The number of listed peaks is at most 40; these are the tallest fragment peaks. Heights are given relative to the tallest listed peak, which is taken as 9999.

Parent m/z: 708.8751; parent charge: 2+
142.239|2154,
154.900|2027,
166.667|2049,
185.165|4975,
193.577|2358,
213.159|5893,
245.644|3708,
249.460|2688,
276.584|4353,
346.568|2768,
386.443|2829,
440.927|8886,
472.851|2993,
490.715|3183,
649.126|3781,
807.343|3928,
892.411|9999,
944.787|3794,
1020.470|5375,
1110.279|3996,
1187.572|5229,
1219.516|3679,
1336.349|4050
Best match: VLALQSDNSTVNR
Probability correct: 90%
Also possible: n/a
PTMs: none
Elemental formula: C58H101N19O22
Calculated monoisotopic mass: 1415.7369 Da
Intensity explained: 33%
Bonds covered: 3 of 12
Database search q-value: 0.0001
Order taken from the database: V1-L2, A3-L4, S6-R13
Annotated peaks: 185.165 a2; 213.159 b2; 892.411 y8; 1020.470 y9; 1187.572 y11-NH3

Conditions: The specimen is from Arabidopsis thaliana. Recorded for this sample: strain: Col-0; extract: anti-YFP co-immunoprecipitate. The sample was digested using trypsin. Which instrument? Q Exactive. These are deconvoluted peaks, so an ion of higher charge, the precursor included, can appear at its 1+ m/z.